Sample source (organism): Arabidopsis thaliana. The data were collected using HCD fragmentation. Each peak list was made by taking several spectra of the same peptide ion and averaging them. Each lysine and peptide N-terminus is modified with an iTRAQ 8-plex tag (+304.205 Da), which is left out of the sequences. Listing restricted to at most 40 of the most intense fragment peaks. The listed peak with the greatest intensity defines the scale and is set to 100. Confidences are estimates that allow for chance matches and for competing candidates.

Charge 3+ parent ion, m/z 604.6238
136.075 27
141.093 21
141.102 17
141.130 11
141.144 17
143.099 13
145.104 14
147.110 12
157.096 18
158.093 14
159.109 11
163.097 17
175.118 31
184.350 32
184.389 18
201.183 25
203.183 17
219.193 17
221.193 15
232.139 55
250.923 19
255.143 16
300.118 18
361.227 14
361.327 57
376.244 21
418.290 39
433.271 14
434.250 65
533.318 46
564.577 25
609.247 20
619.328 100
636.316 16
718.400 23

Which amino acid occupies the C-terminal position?
Arginine [R].

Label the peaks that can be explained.
158.09 y1-NH3, 175.12 y1, 232.14 y2, 300.12 internal-PSD, 376.24 b1, 433.27 b2, 609.25 y5, 619.33 b4, 718.40 b5

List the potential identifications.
{"AGADVVSPSDMMDGR": "confident, 99%"}

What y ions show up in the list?
y1, y2 and y5.

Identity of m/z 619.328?
The peak at m/z 619.328 is assigned to b4, which represents the first 4 residues (AGAD), charge 1+.

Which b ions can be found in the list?
b1, b2, b4 and b5.